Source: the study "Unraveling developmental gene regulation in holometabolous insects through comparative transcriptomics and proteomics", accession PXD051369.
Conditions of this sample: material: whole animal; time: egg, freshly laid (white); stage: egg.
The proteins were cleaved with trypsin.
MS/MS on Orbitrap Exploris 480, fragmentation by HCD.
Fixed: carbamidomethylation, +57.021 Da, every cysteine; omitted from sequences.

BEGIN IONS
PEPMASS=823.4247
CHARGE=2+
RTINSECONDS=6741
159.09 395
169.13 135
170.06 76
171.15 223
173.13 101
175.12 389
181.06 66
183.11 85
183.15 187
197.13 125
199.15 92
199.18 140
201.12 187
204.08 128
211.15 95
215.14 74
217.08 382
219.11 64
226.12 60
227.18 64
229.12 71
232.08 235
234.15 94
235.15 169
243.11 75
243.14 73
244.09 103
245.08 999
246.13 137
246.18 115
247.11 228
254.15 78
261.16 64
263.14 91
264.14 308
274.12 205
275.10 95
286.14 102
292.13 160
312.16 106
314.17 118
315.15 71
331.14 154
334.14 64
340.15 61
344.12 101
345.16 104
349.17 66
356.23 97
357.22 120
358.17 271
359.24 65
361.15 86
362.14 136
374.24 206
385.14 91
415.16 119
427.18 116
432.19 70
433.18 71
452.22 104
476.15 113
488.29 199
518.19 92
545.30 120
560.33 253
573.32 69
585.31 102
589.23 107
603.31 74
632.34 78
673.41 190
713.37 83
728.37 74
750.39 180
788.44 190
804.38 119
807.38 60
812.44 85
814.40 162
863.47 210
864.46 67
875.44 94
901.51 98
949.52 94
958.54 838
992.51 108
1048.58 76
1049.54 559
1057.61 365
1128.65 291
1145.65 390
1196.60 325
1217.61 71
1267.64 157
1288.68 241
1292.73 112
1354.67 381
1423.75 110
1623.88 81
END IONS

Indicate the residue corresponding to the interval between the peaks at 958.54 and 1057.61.
A gap of 99.07 fits valine (V), residue mass 99.07.

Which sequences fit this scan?
1. DEICAVGLDLWQVK 0.99

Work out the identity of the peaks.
{"immonium W": 159.09, "a2": 217.08, "b2": 245.08, "y2": 246.18, "internal GLD": 286.14, "internal CAV": 331.14, "b3-H2O": 340.15, "internal ICA": 345.16, "y3-H2O": 356.23, "y3-NH3": 357.22, "b3": 358.17, "y3": 374.24, "b4": 518.19, "y4": 560.33, "b5": 589.23, "y5": 673.41, "y6": 788.44, "p-H2O(2+)": 814.40, "y7": 901.51, "y8": 958.54, "y9": 1057.61, "y10": 1128.65, "y11": 1288.68}

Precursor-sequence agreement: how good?
That is an error of +10.1 ppm, since the calculated m/z is 823.4163.

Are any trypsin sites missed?
Zero missed sites.

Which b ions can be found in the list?
b2, b3, b4 and b5.